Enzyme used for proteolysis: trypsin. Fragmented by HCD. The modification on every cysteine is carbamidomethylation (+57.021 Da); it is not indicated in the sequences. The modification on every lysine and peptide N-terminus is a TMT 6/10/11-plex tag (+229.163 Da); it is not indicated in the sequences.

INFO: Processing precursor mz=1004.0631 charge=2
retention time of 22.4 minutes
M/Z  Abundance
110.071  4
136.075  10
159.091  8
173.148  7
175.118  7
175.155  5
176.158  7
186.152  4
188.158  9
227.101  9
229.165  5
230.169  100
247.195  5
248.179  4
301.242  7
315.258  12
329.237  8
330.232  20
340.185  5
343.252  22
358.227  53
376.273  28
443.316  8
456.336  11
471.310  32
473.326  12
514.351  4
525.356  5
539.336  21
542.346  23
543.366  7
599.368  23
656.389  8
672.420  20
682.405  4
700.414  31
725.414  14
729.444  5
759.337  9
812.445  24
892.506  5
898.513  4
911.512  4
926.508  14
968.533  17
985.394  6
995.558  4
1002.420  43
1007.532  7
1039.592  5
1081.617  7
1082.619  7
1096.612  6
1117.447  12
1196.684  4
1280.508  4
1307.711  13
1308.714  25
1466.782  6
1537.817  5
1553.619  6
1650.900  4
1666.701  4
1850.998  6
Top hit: QLAGTPEIGVSWYK (prob. 99%)
Elemental formula: C88[13C]8H149N19[15N]2O25
Calculated monoisotopic mass: 2006.1243 Da
Precursor mass error: -6.3 ppm
Bonds covered: 12 of 13
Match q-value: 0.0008
Neutral mass: 2006.112 Da
Specificity: one end was not made by the enzyme
Annotation: 376.273 = y1; 539.336 = y2; 725.414 = y3; 812.445 = y4; 911.512 = y5; 968.533 = y6; 1081.617 = y7; 1307.711 = y9; 358.227 = b1; 471.310 = b2; 542.346 = b3; 599.368 = b4; 700.414 = b5; 926.508 = b7; 1039.592 = b8; 1096.612 = b9; 682.405 = b5-18; 330.232 = a1; 443.316 = a2; 514.351 = a3; 672.420 = a5; 898.513 = a7; 995.558 = precursor-17(2+); 227.101 = internal-PE; 340.185 = internal-PEI; 136.075 = imm. Y; 159.091 = imm. W; 230.169 = intact tag; 1082.619 = y7 M+1